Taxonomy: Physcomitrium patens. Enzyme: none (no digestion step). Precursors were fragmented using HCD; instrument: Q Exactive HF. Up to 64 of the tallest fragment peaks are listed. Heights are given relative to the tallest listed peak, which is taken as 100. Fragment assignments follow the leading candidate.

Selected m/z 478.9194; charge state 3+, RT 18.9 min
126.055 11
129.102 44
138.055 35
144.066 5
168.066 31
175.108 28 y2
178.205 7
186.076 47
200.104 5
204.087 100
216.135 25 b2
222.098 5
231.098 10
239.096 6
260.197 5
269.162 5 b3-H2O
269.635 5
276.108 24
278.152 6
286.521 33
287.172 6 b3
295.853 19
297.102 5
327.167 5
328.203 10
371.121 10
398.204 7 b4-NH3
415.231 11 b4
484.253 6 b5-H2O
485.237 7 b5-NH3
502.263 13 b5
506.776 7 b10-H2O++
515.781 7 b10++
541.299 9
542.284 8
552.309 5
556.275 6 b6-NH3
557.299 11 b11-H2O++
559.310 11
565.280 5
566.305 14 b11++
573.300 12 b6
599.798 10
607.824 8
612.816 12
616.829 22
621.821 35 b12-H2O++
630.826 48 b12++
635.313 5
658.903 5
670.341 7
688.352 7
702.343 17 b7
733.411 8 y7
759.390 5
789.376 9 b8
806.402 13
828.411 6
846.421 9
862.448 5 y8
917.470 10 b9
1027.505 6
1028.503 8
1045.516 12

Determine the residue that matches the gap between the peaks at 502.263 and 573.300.
A residue mass of 71.037, that of alanine (A), matches the observed gap of 71.037.

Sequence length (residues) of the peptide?
Length: 14 residues.

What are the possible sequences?
SKAQSAESKLTEVG [high]

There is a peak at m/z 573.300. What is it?
m/z 573.300 is labelled b6, which refers to the first 6 residues (SKAQSA), charge 1+.

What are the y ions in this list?
y2, y7 and y8.

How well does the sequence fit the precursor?
By calculation the m/z is 478.9193, which means an error of +0.1 ppm.